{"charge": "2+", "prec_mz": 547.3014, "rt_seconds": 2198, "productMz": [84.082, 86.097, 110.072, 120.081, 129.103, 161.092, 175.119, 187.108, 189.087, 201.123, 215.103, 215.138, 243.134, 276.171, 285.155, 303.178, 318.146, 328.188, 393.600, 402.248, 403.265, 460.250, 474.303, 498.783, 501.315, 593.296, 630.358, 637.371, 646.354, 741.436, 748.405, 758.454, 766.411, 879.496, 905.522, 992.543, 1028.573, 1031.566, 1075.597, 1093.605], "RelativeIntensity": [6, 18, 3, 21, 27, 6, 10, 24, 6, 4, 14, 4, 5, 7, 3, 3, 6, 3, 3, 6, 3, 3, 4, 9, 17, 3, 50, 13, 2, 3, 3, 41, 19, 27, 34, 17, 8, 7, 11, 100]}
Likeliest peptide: TSFKEVVQR
Estimated confidence: 0.90
Other contenders: -
Mods: none | Formula: C48H80N14O15 | Error: -4.1 ppm | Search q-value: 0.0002 | Protein match: Tetratricopeptide repeat protein 27 (TTC27, Q6P3X3) | Location: 755-763 | Protein's organism: Homo sapiens | Precursor neutral mass: 1092.588 Da | Order not shown by the fragments: T1-S2
Assigned peaks: immonium K-NH3 = 84.082 | immonium F = 120.081 | a2+ = 161.092 | y1+ = 175.119 | b2+ = 189.087 | int(FK) = 276.171 | y2+ = 303.178 | b3-H2O+ = 318.146 | int(EVV) = 328.188 | y3+ = 402.248 | b8++ = 460.250 | y4+ = 501.315 | b5+ = 593.296 | y5+ = 630.358 | y6+ = 758.454 | y7+ = 905.522 | p+ = 1093.605

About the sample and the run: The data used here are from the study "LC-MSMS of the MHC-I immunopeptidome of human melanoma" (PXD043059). The sample derives from Homo sapiens. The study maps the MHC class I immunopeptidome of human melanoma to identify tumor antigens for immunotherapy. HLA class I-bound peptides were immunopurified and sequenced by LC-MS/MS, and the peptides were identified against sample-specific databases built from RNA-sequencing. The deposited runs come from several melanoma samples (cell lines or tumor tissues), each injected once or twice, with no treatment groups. Experimental condition: extract: MHC class I immunoprecipitated peptides. The peptides went into the measurement without being digested by a protease. MS instrument: orbitrap.